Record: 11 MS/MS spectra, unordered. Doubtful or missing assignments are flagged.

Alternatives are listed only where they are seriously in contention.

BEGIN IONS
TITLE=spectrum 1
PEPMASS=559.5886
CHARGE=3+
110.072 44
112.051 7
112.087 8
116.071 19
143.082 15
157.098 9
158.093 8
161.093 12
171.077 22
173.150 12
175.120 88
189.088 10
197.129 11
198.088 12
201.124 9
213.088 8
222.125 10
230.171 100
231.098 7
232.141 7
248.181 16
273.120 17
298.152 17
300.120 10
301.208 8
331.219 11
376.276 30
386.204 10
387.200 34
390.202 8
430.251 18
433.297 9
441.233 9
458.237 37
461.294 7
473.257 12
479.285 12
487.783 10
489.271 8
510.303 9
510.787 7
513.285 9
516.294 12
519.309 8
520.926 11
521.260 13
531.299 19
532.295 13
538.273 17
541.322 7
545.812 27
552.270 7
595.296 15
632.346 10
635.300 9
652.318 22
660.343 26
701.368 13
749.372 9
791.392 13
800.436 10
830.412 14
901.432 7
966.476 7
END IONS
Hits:
- [TMT6plex]-AETETS[Phospho]PGHAPDR | 85%
- [TMT6plex]-AETET[Phospho]SPGHAPDR | 15%
Fragment annotation (first sequence):
110.072  H immonium
112.087  R-NH3 immonium
158.093  y1-NH3
175.120  y1
230.171  tag ion
273.120  y2-NH3
298.152  y5++
301.208  b1
387.200  y3
430.251  b2
458.237  y4
513.285  b3-H2O
531.299  b3
532.295  b3 isotope
595.296  y5
632.346  a4
652.318  y6
660.343  b4
749.372  y7
830.412  b6-H3PO4

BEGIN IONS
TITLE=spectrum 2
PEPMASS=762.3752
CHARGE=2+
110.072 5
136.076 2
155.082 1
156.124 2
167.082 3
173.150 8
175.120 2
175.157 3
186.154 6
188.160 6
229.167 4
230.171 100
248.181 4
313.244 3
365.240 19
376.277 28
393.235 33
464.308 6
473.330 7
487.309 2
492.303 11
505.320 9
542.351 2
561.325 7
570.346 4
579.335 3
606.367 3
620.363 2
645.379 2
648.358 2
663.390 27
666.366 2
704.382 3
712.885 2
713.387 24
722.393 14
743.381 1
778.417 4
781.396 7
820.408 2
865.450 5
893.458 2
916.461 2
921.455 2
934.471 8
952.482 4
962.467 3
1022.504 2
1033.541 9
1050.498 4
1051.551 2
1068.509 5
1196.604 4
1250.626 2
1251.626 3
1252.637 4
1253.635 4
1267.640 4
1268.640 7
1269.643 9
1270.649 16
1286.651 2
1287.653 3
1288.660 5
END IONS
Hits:
- [TMT6plex]-YVS[Phospho]SDGTEK[TMT6plex] | 80%
- [TMT6plex]-YVSS[Phospho]DGTEK[TMT6plex] | 15%
Fragment annotation (first sequence):
136.076  Y immonium
230.171  tag ion
365.240  a1
376.277  y1
393.235  b1
464.308  a2
487.309  y2-H2O
492.303  b2
505.320  y2
561.325  b3-H3PO4
606.367  y3
645.379  y4-H2O
648.358  b4-H3PO4
663.390  y4
713.387  parent-H3PO4++
778.417  y5
820.408  b6-H3PO4
865.450  y6
921.455  b7-H3PO4
934.471  y7-H3PO4
1033.541  y8-H3PO4
1050.498  b8-H3PO4

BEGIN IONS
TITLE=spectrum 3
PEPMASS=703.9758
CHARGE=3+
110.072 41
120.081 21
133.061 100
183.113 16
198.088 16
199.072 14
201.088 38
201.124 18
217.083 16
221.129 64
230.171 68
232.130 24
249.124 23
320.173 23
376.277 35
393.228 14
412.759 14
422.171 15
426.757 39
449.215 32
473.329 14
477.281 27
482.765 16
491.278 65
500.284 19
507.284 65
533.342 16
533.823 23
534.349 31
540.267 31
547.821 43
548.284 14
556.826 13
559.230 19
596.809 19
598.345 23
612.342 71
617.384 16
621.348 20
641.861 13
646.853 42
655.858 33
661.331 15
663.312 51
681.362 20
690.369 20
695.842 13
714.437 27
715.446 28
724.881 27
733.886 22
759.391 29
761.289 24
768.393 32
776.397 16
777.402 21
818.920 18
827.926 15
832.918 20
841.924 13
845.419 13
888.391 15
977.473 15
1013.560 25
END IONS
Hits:
- [TMT6plex]-FRIS[Phospho]HELESSSS[Phospho]EVN | 35%
- [TMT6plex]-FRIS[Phospho]HELESSS[Phospho]SEVN | 25%
- [TMT6plex]-FRIS[Phospho]HELESS[Phospho]SSEVN | 20%
- [TMT6plex]-FRIS[Phospho]HELES[Phospho]SSSEVN | 15%
Fragment annotation (first sequence):
110.072  H immonium
120.081  F immonium
133.061  y1
230.171  tag ion
232.130  y2
426.757  b5-H3PO4++
491.278  b6-H3PO4++
533.342  b2
540.267  b6++
547.821  b7-H3PO4++
596.809  b7++
612.342  b8-H3PO4++
655.858  b9-H3PO4++
661.331  b8++
695.842  b9-H2O++
715.446  b4-H3PO4

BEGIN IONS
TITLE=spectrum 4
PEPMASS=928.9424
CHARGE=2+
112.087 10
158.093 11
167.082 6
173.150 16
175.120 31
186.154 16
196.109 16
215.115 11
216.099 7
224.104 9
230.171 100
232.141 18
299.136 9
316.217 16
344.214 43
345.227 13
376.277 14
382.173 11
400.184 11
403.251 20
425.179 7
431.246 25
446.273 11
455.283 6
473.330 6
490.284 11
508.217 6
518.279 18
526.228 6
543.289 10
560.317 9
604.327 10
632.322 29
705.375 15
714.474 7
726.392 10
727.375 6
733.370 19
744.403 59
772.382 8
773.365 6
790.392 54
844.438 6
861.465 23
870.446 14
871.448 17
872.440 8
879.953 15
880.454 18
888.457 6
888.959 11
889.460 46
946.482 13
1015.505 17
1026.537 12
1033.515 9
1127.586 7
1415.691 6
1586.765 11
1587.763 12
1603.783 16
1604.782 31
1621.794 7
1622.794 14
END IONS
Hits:
- [TMT6plex]-NSSNTGVGS[Phospho]PSNTIGR | 95%
Fragment annotation:
112.087  R-NH3 immonium
158.093  y1-NH3
175.120  y1
215.115  y2-NH3
216.099  int(NT)
230.171  tag ion
232.141  y2
299.136  int(PSN)
316.217  a1
344.214  b1
345.227  y3
400.184  int(PSNT)
403.251  a2
431.246  b2
446.273  y4
490.284  a3
518.279  b3
543.289  y5-NH3
560.317  y5
604.327  a4
632.322  b4
705.375  a5
726.392  y7-H2O
727.375  y7-NH3
733.370  b5
744.403  y7
772.382  b6-H2O
773.365  b6-NH3
790.392  b6
861.465  a7
870.446  y9-H3PO4
871.448  b7-H2O
872.440  b7-NH3
879.953  parent-H3PO4++
880.454  parent-H3PO4++ isotope
889.460  b7
946.482  b8
1015.505  b9-H3PO4
1026.537  y11-H3PO4
1127.586  y12-H3PO4
1415.691  y15-H3PO4

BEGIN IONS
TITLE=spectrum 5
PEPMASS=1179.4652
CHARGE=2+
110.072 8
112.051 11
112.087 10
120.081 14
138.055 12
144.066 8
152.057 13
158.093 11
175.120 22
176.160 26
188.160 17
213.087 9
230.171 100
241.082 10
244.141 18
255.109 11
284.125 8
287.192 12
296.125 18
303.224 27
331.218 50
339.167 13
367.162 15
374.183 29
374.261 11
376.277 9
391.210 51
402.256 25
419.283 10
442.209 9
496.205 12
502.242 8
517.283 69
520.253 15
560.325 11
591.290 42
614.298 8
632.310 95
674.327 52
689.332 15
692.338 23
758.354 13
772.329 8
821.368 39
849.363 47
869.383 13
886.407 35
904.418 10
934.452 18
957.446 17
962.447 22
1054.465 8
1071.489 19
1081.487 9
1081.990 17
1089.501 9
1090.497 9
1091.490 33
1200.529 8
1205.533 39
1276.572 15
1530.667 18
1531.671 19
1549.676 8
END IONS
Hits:
- [TMT6plex]-TADDGC[Carbamidomethyl]LENAPDT[Phospho]AEFS[Phospho]R | 99%
Fragment annotation:
112.087  R-NH3 immonium
120.081  F immonium
158.093  y1-NH3
175.120  y1
213.087  int(PD)
230.171  tag ion
244.141  y2-H3PO4
284.125  int(APD)
303.224  a1
331.218  b1
374.261  a2
391.210  y3-H3PO4
402.256  b2
517.283  b3
520.253  y4-H3PO4
591.290  y5-H3PO4
614.298  b4-H2O
632.310  b4
689.332  b5
821.368  a6
849.363  b6
934.452  a7
962.447  b7
1091.490  b8
1205.533  b9
1276.572  b10

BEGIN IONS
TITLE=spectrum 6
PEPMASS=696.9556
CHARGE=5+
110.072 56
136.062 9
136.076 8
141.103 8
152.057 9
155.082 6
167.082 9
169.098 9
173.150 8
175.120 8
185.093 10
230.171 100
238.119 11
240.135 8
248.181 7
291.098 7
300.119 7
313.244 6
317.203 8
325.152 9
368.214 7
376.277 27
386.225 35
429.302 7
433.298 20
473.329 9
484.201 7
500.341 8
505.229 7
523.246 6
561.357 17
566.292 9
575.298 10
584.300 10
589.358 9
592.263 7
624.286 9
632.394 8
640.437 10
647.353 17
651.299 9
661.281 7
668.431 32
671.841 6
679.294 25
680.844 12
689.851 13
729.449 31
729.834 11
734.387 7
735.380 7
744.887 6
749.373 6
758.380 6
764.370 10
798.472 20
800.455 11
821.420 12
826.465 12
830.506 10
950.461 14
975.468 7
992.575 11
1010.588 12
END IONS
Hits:
- [TMT6plex]-SS[Phospho]PSNRPPDGPGHQPAAAK[TMT6plex]PPS[Phospho]PAQGK[TMT6plex] | 95%
Fragment annotation:
110.072  H immonium
230.171  tag ion
240.135  int(PAA)
317.203  b1
376.277  y1
386.225  b2-H3PO4
433.298  y2
484.201  b2
500.341  int(AAK[TMT6plex])
561.357  y3
575.298  b9-H3PO4++
624.286  b9++
632.394  y4
668.431  int(PAAAK[TMT6plex])
680.844  b12-H3PO4++
729.449  y5
729.834  b12++
749.373  b13-H3PO4++
798.472  y6-H3PO4
830.506  y13-H3PO4++
950.461  b23+++
992.575  y8-H3PO4

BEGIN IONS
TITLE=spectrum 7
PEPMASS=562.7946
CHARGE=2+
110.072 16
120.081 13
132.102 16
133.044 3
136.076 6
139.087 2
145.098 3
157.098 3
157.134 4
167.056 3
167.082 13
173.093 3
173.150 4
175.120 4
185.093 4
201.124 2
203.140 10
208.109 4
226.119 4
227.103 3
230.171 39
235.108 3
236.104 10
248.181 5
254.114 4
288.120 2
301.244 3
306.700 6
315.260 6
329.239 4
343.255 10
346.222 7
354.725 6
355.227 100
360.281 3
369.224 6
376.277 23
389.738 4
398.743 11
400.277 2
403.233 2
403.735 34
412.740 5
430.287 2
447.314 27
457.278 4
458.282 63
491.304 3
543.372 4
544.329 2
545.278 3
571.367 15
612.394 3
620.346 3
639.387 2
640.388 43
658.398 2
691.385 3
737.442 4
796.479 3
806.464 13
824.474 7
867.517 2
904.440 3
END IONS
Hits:
- [TMT6plex]-LDLPT[Phospho]TR | 60%
- [TMT6plex]-LDLPTT[Phospho]R | 25%
Fragment annotation (first sequence):
175.120  y1
230.171  tag ion
315.260  a1
343.255  b1
430.287  a2
458.282  b2
543.372  a3
571.367  b3

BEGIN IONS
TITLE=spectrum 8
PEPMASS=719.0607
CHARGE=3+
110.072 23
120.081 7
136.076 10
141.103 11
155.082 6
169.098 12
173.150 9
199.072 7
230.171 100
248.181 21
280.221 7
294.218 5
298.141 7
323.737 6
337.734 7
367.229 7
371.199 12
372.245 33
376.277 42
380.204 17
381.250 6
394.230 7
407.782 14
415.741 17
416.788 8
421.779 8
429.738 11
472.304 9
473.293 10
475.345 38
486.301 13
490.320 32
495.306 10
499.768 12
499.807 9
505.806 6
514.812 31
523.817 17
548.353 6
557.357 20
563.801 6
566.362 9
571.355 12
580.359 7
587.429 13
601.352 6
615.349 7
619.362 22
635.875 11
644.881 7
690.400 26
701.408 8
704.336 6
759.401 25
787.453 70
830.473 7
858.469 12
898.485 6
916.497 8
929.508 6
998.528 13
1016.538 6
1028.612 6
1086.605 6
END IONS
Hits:
- [TMT6plex]-K[TMT6plex]SS[Phospho]VEGLEPAENK[TMT6plex] | 95%
- [TMT6plex]-K[TMT6plex]S[Phospho]SVEGLEPAENK[TMT6plex] | 5%
Fragment annotation (first sequence):
141.103  int(PA-CO)
169.098  int(PA)
230.171  tag ion
294.218  b1++
298.141  int(EPA)
337.734  b2++
372.245  b3-H3PO4++
376.277  y1
394.230  y5++
421.779  b4-H3PO4++
472.304  y2-H2O
473.293  y2-NH3
486.301  b5-H3PO4++
490.320  y2
514.812  b6-H3PO4++
563.801  b6++
571.355  b7-H3PO4++
587.429  b1
601.352  y3-H2O
619.362  y3
635.875  b8-H3PO4++
690.400  y4
787.453  y5
898.485  y6-H2O
916.497  y6
1028.612  b6-H3PO4
1086.605  y8

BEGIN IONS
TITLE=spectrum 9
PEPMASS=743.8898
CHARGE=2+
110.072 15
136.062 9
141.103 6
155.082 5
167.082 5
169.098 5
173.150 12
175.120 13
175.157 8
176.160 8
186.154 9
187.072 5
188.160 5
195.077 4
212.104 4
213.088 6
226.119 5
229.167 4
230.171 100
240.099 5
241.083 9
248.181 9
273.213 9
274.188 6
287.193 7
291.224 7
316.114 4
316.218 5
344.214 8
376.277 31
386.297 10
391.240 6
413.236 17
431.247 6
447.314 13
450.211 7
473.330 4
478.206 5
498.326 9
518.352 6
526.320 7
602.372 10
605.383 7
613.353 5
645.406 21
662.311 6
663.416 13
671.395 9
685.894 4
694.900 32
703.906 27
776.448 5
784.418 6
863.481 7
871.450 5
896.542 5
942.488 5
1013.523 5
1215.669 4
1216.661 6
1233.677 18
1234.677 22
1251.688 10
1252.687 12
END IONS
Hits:
- [TMT6plex]-GGS[Phospho]LSGNSAAK[TMT6plex] | 90%
- [TMT6plex]-GGSLS[Phospho]GNSAAK[TMT6plex] | 10%
Fragment annotation (first sequence):
230.171  tag ion
287.193  b1
316.218  a2
344.214  b2
376.277  y1
413.236  b3-H3PO4
447.314  y2
518.352  y3
526.320  b4-H3PO4
605.383  y4
613.353  b5-H3PO4
694.900  parent-H3PO4++
776.448  y6
784.418  b7-H3PO4
863.481  y7
871.450  b8-H3PO4
942.488  b9-H3PO4
1013.523  b10-H3PO4

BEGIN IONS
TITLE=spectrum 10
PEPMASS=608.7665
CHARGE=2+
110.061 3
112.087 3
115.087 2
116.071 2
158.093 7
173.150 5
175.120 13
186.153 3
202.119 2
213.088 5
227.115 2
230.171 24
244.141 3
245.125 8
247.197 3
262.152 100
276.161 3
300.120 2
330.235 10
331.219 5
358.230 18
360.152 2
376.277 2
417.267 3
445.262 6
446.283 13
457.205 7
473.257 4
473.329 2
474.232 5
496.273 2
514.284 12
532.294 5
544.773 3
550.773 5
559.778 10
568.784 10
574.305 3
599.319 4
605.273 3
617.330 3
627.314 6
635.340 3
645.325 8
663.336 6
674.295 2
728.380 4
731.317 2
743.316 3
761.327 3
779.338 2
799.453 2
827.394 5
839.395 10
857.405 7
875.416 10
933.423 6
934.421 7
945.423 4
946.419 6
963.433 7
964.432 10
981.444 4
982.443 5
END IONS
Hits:
- [TMT6plex]-QSS[Phospho]MPDSR | 98%
Fragment annotation:
112.087  R-NH3 immonium
158.093  y1-NH3
175.120  y1
213.088  int(PD)
230.171  tag ion
244.141  y2-H2O
245.125  y2-NH3
262.152  y2
300.120  int(PDS)
330.235  a1
358.230  b1
360.152  y3-NH3
417.267  a2
445.262  b2
457.205  y4-NH3
474.232  y4
514.284  b3-H3PO4
559.778  parent-H3PO4++
605.273  y5
645.325  b4-H3PO4
674.295  y6-H3PO4
761.327  y7-H3PO4
857.405  b6-H3PO4

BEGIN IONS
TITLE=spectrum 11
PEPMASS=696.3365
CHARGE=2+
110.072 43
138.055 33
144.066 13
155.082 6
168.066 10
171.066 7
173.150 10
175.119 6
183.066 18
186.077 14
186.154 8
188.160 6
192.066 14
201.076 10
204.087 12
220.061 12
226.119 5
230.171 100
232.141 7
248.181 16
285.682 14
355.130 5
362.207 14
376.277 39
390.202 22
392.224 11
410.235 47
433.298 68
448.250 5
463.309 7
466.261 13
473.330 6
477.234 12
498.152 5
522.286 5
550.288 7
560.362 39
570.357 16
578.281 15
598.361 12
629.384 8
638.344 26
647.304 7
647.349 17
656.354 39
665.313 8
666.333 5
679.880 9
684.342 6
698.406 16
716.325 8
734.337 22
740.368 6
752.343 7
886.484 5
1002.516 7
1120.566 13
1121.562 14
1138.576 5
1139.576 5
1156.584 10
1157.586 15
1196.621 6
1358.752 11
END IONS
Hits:
- [TMT6plex]-C[Carbamidomethyl]STSS[Phospho]PSK[TMT6plex] | 95%
Fragment annotation:
230.171  tag ion
362.207  a1
376.277  y1
390.202  b1
463.309  y2
477.234  b2
550.288  a3
560.362  y3
578.281  b3
629.384  y4-H3PO4
647.304  b4-H2O
647.349  parent-H3PO4++
665.313  b4
734.337  b5-H3PO4

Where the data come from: The specimen is from Mus musculus.